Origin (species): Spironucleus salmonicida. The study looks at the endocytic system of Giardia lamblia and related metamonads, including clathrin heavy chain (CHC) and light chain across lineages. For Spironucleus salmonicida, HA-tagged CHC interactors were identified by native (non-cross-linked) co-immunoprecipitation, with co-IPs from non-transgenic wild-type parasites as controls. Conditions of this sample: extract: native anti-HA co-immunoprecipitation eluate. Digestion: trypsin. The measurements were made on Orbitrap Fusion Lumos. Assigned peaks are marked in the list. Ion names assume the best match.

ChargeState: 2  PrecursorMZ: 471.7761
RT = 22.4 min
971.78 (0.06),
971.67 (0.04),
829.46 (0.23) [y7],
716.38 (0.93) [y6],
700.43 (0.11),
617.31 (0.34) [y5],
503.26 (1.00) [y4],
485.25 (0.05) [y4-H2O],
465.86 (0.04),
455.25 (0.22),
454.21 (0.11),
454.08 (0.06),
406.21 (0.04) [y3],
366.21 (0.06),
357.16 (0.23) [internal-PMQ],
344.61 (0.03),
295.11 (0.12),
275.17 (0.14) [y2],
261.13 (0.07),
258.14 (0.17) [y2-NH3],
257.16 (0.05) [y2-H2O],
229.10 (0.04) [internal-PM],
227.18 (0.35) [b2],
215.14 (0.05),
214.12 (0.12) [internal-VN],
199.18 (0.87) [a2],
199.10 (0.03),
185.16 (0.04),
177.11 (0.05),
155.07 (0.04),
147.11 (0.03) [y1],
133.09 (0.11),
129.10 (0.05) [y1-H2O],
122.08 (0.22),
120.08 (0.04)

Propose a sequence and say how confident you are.
1. IIVNPMQK - 99%

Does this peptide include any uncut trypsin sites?
No.

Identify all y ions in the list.
y1, y2, y3, y4, y5, y6 and y7.

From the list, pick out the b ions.
b2.